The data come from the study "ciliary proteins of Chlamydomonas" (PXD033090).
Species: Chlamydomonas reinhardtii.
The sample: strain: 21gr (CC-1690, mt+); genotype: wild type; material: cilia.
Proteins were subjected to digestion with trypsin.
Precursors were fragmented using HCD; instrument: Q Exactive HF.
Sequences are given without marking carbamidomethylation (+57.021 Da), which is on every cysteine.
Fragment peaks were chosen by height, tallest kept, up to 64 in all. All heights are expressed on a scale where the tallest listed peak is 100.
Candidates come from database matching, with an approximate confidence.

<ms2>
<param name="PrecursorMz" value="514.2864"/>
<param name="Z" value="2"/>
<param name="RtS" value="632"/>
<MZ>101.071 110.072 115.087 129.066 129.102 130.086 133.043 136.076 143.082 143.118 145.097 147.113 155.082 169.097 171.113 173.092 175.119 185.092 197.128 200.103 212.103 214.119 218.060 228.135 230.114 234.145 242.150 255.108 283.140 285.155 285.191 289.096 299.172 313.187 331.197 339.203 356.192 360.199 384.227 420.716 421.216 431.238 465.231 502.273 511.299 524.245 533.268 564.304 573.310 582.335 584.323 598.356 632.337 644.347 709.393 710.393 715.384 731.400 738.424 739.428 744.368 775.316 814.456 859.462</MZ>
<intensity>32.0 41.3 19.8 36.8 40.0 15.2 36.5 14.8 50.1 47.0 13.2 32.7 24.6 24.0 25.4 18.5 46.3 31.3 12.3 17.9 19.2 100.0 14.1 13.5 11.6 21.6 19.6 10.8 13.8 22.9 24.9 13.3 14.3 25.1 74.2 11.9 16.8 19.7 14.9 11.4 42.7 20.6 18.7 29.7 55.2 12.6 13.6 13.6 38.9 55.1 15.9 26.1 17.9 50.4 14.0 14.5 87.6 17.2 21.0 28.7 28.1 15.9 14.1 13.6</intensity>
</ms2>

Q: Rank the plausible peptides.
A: AAAVAAAAAGAGR (prob. 0.99)

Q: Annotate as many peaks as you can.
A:
* 214.119 = b3
* 715.384 = y9
* 644.347 = y8
* 143.082 = b2
* 175.119 = y1
* 573.310 = y7
* 502.273 = y6
* 313.187 = b4
* 285.191 = a4
* 285.155 = internal AAAA
* 431.238 = y5
* 115.087 = a2
* 360.199 = y4
* 242.150 = internal AAV
* 200.103 = internal AAG
* 384.227 = b5
* 814.456 = y10
Probable co-eluting peptide: AGCGVAPPAAR/2 at m/z 513.76, with b2 129.066, b3 289.096, y5 511.299, y6 582.335, y8 738.424